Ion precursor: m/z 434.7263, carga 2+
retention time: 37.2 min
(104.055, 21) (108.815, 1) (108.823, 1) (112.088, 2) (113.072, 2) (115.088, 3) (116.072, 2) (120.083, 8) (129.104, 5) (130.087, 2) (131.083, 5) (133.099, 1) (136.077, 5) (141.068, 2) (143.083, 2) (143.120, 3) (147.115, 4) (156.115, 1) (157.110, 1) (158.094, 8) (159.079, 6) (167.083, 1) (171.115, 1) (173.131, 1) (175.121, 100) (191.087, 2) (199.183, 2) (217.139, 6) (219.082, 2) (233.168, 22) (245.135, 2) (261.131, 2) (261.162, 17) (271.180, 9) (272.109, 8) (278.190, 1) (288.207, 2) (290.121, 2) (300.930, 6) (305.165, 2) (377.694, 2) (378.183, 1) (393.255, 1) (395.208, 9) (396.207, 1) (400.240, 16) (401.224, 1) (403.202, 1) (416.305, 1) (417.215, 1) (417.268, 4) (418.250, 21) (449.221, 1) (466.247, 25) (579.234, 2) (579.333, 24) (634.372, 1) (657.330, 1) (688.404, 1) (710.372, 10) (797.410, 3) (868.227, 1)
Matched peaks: 175.121 y1; 395.208 y3; 466.247 y4; 579.333 y5; 710.372 y6; 797.410 y7; 159.079 b2; 290.121 b3; 403.202 b4; 157.110 y1-H2O; 158.094 y1-NH3; 378.183 y3-NH3; 449.221 y4-NH3; 141.068 b2-H2O; 272.109 b3-H2O; 131.083 a2; 191.087 internal SM-CO; 217.139 internal ML-CO; 219.082 internal SM; 245.135 internal ML; 104.055 imm(M); 112.088 imm(R-NH3); 136.077 imm(Y)
Putative peptide: ASMLAGYR, 99%
Molecular formula: C37H61N11O11S
Precursor mass error: +12.4 ppm
Share of listed intensity explained: 61%
Bond coverage: 6 of 7
Cleavage: one end was not made by the enzyme
Order not shown by the fragments: G6-Y7

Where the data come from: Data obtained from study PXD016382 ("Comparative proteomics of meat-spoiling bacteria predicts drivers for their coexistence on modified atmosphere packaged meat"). Proteolytic enzyme: trypsin. Precursors were fragmented using HCD; instrument: Q Exactive HF-X.